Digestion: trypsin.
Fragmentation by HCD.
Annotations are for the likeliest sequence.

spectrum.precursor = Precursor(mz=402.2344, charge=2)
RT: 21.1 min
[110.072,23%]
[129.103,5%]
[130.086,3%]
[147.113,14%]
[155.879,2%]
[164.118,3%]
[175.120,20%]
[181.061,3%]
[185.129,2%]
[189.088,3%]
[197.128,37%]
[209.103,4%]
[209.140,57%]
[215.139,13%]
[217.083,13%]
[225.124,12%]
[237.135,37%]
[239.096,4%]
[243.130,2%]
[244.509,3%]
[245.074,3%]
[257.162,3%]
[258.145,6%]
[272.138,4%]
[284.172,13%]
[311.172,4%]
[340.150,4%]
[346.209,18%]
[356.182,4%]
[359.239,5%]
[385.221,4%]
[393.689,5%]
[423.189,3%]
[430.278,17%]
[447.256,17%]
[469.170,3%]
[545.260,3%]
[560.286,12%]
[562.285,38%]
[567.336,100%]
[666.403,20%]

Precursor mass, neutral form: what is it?
802.454 Da. Working: subtract the proton mass 1.00728 from the m/z, then multiply by 2.

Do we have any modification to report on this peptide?
None to report.

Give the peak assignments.
110.07 = imm H, 175.12 = y1, 185.13 = AL internal, 209.10 = HA internal, 209.14 = a2, 237.14 = b2, 284.17 = y5^2, 356.18 = b3-H2O, 359.24 = y3, 430.28 = y4, 567.34 = y5, 666.40 = y6

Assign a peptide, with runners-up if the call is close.
  HVHAALR	0.98

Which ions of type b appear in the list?
b2.